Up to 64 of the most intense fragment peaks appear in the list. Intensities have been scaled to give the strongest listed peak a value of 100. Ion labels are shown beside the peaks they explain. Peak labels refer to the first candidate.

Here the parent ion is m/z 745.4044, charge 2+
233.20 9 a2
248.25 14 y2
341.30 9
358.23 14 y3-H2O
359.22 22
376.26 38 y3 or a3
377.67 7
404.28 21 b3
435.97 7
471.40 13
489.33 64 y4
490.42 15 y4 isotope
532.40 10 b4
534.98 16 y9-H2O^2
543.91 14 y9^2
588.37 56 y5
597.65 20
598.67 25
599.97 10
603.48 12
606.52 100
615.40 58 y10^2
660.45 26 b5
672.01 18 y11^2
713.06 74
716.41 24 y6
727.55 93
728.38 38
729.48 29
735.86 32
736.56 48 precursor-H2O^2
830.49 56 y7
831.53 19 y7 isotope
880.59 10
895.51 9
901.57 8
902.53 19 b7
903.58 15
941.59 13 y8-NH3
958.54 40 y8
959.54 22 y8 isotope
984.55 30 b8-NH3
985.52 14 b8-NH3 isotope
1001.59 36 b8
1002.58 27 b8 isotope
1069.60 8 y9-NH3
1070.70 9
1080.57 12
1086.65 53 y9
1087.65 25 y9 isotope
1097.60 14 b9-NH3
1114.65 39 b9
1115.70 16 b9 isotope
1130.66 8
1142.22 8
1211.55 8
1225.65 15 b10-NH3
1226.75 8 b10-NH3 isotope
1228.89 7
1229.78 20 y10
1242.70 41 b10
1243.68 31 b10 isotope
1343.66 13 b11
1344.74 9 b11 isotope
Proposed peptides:
1) FLE(+14.02)QQNQVLQTK (0.90)
Modified residues: methylation on E3; Elemental formula: C66H108N18O21; Theoretical neutral mass: 1488.7936 Da; Precursor error: +0.4 ppm; Bond coverage: 11 of 11; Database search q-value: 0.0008; Neutral mass: 1488.794 Da; Stretches of unproven order: none

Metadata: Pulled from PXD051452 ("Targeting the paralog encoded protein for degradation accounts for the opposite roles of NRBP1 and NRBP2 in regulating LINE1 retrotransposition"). Sample species: Homo sapiens. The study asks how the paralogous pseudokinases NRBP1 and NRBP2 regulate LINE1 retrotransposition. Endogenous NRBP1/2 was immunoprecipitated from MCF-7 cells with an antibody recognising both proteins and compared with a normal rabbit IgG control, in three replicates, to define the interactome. Sample details: strain: MCF-7; material: cells; extract: immunoprecipitate, in-gel trypsin digest. Proteins were subjected to digestion with trypsin. Fragment tolerance: 0.5 m/z.